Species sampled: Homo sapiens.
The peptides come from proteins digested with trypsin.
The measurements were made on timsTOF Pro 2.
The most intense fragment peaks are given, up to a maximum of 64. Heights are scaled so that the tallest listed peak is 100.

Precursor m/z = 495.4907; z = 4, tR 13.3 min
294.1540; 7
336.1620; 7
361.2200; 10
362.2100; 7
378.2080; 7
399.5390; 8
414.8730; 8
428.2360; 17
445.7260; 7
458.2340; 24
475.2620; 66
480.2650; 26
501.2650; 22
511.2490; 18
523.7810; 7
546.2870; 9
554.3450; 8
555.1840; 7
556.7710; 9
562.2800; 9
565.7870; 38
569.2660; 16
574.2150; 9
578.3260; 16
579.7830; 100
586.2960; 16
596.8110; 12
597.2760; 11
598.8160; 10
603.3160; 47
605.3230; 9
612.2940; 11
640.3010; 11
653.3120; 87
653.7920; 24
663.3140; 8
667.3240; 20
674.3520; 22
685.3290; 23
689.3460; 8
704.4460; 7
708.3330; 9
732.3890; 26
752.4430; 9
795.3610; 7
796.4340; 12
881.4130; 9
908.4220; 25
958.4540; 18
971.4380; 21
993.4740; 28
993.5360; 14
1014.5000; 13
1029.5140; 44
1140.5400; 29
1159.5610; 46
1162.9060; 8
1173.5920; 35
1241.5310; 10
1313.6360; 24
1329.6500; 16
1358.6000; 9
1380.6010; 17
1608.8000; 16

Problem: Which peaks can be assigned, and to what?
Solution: 361.2200 y3, 475.2620 y4, 603.3160 y5, 674.3520 y6, 511.2490 y9(2+), 732.3890 b6, 1029.5140 b9, 579.7830 b10(2+), 653.3120 b11(2+), 569.2660 b15(3+), 458.2340 y4-NH3, 586.2960 y5-NH3, 1140.5400 b10-H2O, 1358.6000 b12-H2O, 574.2150 int PEAEM[Oxidation]

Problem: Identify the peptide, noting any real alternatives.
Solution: {"HLTSRHPEAEM[Oxidation]AQNSVR": "99%"}